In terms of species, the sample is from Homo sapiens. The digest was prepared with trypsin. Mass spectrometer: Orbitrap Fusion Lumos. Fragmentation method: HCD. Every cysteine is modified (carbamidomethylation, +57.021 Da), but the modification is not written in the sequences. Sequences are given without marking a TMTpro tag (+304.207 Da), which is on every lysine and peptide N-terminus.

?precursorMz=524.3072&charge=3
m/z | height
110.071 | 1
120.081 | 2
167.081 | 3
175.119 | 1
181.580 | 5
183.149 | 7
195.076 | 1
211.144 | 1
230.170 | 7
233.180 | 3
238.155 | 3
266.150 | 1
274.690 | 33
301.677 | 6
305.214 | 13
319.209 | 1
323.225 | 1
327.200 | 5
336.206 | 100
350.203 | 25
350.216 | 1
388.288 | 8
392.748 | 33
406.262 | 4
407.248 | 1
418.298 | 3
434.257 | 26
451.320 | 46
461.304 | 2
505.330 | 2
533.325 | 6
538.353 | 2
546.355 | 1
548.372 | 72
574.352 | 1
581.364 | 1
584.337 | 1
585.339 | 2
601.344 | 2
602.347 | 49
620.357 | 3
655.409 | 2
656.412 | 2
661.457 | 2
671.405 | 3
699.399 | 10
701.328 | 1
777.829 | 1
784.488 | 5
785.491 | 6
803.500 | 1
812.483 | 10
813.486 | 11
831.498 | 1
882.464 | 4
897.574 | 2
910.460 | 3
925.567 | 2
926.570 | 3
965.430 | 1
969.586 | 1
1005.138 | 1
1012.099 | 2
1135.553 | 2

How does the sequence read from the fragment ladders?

The precursor has m/z 524.3072 and charge 3+, which gives a neutral mass of 1569.900 Da.

The y ions, taken from the C-terminus, build up from water plus a proton (19.018):
y1 451.320: +432.302 = K(+304.21)
y2 548.372: +97.052 = P
y3 661.457: +113.085 = L/I
MH+ exceeds the last y ion by 909.45, corresponding to an unresolved gap

With a proton (1.007) as the starting point, the b ladder from the N-terminus reads:
b1 434.257: +433.250 = E with the terminal +304.21
b2 533.325: +99.068 = V
b? 910.460: +377.135 = an unresolved gap
The last b ion falls 642.44 short of MH+ minus water, which corresponds to an unresolved gap

Putting the steps together: EV<gap 377.135>LPK. This is not a full sequence. L is written for L/I.

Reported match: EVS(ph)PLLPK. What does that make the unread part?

377.135 Da is S(ph)PL, whose residues add up to 377.135.
Its calculated mass is 1569.903 Da, and the precursor gives 1569.900.

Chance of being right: 0.99
Peak identities: [(183.149, "PL-CO internal"), (211.144, "PL internal"), (274.690, "y2^2+"), (305.214, "cleaved tag"), (406.262, "a1"), (434.257, "b1"), (451.320, "y1"), (505.330, "a2"), (533.325, "b2"), (548.372, "y2"), (602.347, "b3-H3PO4"), (661.457, "y3"), (699.399, "b4-H3PO4"), (812.483, "b5-H3PO4"), (882.464, "a5"), (910.460, "b5"), (925.567, "b6-H3PO4")]